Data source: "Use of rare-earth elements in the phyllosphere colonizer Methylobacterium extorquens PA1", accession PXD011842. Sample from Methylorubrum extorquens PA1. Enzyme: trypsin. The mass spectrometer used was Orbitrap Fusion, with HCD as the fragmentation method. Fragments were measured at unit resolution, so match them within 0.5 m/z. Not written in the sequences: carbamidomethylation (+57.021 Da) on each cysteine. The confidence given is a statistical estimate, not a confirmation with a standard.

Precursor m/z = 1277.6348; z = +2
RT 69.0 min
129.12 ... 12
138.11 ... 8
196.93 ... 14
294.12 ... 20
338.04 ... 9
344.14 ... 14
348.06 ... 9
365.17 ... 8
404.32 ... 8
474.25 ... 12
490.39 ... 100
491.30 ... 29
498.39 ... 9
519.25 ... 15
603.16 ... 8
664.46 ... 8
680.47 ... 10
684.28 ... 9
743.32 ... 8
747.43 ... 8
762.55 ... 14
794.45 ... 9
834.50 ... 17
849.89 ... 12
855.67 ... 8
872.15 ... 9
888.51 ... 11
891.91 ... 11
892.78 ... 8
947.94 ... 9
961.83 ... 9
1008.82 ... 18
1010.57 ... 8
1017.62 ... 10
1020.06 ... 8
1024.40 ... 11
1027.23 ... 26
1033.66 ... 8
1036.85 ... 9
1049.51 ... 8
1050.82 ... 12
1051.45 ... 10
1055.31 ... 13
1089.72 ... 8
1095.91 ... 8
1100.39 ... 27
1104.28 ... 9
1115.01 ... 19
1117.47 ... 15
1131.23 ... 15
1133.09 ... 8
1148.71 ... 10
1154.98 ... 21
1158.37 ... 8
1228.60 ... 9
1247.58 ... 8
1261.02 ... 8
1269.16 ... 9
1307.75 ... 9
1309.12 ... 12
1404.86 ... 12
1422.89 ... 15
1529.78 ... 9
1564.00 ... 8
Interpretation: VAANYGGNDEAANAFKAETGIPVFK [secure]
PTMs: none
Calculated mass: 2553.2500 Da
Matched intensity: 32%
Stretches of unproven order: V1-Y5, G6-N8, D9-E10, A11-N13, A14-F15, K16-T19, P22-V23, F24-K25
Annotation:
y2 294.12
y4 490.39
y5 603.16
y10 1089.72
y12 1307.75
y15 1564.00
b5 519.25
b8 747.43
b13 1247.58
b19^2 947.94
b23^2 1131.23
y1-H2O 129.12
y7-H2O 743.32
b4-H2O 338.04
a9 834.50
y18^2 or y9 961.83